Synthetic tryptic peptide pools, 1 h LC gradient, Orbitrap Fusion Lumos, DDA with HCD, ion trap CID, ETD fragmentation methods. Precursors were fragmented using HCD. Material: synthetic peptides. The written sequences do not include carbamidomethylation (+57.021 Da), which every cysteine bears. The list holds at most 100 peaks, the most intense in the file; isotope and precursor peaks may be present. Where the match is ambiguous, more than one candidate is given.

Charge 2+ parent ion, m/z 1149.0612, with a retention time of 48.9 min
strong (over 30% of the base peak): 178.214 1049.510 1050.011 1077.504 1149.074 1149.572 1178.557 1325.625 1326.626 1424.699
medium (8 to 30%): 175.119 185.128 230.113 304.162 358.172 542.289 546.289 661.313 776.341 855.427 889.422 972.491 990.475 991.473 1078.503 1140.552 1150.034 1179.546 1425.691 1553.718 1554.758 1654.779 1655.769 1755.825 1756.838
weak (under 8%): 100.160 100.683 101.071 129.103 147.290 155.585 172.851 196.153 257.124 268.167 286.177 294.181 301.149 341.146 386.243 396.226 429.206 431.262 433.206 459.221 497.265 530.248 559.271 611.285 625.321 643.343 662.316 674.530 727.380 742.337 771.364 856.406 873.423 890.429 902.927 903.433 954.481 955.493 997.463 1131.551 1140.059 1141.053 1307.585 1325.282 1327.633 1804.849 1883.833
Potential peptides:
- ATIQQTTEVFTSTLDDLEER | 98%
Mods: none | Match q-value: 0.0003 | Observed mass: 2296.108 Da
Peak annotations: 175.119 -> y1 +R, 304.162 -> y2 +E, 433.206 -> y3 +E, 546.289 -> y4 +L, 661.313 -> y5 +D, 776.341 -> y6 +D, 889.422 -> y7 +L, 990.475 -> y8 +T, 1077.504 -> y9 +S, 1178.557 -> y10 +T, 1325.625 -> y11 +F, 1424.699 -> y12 +V, 1553.718 -> y13 +E, 1654.779 -> y14 +T, 1755.825 -> y15 +T, 286.177 -> b3 +ATI, 542.289 -> b5 +QQ, 643.343 -> b6 +T, 873.423 -> b8 +TE, 972.491 -> b9 +V, 1307.585 -> y11-H2O, 997.463 -> y17-H2O²⁺, 268.167 -> b3-H2O, 396.226 -> b4-H2O, 625.321 -> b6-H2O, 855.427 -> b8-H2O, 856.406 -> b8-NH3, 954.481 -> b9-H2O, 1140.059 -> p-H2O²⁺, 1140.552 -> p-NH3²⁺, 1149.074 -> p²⁺, 230.113 -> int. QT, 257.124 -> int. QQ, 358.172 -> int. QQT, 459.221 -> int. QQTT, 101.071 -> immonium Q, 662.316 -> y5 13C, 890.429 -> y7 13C, 955.493 -> b9-H2O 13C, 991.473 -> y8 13C, 1078.503 -> y9 13C, 1141.053 -> p-NH3²⁺ 13C, 1179.546 -> y10 13C, 1326.626 -> y11 13C, 1327.633 -> y11 13C2, 1425.691 -> y12 13C, 1655.769 -> y14 13C, 1756.838 -> y15 13C